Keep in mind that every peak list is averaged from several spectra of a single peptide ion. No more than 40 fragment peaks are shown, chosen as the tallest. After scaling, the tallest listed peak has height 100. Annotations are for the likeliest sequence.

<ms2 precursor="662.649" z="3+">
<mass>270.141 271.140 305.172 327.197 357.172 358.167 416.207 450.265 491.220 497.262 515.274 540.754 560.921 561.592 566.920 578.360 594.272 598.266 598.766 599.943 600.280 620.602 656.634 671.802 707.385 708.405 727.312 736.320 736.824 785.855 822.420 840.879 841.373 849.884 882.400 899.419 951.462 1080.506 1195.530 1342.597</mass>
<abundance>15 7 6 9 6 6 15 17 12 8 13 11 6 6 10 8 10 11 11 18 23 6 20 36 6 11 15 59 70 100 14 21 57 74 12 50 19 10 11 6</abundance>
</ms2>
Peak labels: 450.265 = y4+, 578.360 = y5+, 822.420 = y7+, 951.462 = y8+, 1080.506 = y9+, 540.754 = y9++, 1195.530 = y10+, 598.266 = y10++, 1342.597 = y11+, 671.802 = y11++, 736.320 = y12++, 785.855 = y13++, 849.884 = y14++, 566.920 = y14+++, 899.419 = y15++, 599.943 = y15+++, 416.207 = b4+, 515.274 = b5+, 727.312 = y12-H2O++, 840.879 = y14-H2O++, 841.373 = y14-NH3++, 270.141 = b3-H2O+, 497.262 = b5-H2O+, 656.634 = parent-H2O+++, 327.197 = int VQV, 357.172 = int QVE, 598.766 = y10++ 13C, 600.280 = y15+++ 13C, 736.824 = y12++ 13C
Rank 1: STVQVEFDEEDEKGFVK
Probability correct: 99%
PTMs: none; Explained intensity: 89%; Bond coverage: 11 of 16; Residues whose order the peaks leave open: S1-T2, D11-E12, G14-K17

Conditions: Source species: Zea mays. Fragmentation = CID.